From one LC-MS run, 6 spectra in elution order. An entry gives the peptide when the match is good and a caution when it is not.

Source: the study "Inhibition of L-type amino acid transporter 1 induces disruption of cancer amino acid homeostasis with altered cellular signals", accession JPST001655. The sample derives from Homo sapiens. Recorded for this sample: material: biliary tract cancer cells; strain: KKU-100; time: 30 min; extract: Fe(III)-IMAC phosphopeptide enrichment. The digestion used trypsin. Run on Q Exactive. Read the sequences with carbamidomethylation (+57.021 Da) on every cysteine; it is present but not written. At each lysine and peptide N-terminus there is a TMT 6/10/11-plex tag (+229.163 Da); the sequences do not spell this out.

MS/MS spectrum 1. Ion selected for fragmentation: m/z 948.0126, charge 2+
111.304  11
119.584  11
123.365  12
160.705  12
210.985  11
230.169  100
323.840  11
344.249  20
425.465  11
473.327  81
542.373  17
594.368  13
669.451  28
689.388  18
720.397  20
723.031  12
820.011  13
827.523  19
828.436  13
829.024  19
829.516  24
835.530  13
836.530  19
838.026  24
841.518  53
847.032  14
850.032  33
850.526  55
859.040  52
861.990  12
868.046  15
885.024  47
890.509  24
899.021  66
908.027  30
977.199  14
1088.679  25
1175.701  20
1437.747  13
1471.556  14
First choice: no reliable match

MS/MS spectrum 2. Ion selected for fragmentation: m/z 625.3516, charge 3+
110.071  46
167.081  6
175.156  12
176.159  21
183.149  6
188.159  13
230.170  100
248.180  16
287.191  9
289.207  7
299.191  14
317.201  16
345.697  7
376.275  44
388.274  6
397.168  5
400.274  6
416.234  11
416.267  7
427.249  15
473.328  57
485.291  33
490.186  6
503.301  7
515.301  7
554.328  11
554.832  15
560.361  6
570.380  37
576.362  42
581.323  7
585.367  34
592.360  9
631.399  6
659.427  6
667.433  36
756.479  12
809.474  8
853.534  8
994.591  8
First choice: no peptide assigned

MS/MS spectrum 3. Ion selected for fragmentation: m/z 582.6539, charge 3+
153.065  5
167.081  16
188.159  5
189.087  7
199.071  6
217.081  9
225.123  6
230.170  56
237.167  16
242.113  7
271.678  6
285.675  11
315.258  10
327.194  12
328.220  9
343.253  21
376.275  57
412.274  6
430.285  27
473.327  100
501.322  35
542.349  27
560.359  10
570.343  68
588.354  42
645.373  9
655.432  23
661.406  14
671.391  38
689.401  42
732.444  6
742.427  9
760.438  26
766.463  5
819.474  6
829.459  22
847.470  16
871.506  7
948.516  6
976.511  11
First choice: SLPDVVM(+15.99)NGDPK (0.35); else none of these (0.65)
Peak identities:
y1: 376.275
y2: 473.327
y2++: 237.167
y3: 588.354
y4: 645.373
b2: 430.285
y3-H2O: 570.343
y3-H2O++: 285.675
b2-H2O: 412.274
whole tag: 230.170

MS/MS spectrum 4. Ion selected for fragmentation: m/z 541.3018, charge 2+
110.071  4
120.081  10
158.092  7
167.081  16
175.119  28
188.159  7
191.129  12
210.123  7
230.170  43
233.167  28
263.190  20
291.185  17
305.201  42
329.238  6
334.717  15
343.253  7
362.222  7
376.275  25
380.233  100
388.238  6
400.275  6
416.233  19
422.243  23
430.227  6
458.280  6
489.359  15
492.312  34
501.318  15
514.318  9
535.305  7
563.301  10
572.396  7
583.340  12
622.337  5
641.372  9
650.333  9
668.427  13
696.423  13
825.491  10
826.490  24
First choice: LGNS(+79.97)LLR (0.90)
Peak identities:
y1: 175.119
b1: 343.253
b2: 400.275
b3: 514.318
y1-NH3: 158.092
y6-H3PO4: 641.372
b4-H3PO4: 583.340
b5-H3PO4: 696.423
p-H3PO4++: 492.312
whole tag: 230.170

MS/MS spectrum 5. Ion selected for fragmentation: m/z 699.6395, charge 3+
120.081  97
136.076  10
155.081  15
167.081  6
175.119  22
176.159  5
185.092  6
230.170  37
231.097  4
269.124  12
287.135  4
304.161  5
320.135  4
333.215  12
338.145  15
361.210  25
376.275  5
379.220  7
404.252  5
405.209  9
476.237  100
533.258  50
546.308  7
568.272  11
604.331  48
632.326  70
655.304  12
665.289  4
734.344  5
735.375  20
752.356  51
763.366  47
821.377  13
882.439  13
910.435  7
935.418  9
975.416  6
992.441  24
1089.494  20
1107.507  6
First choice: unidentified

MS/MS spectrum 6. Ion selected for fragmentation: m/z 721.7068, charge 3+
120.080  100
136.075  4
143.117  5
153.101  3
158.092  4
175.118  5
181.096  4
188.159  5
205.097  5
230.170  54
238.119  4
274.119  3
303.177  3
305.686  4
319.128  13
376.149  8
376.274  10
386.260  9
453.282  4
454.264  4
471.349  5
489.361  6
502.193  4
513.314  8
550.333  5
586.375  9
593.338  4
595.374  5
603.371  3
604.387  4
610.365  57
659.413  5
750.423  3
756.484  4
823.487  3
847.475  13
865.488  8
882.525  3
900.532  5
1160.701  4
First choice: no reliable match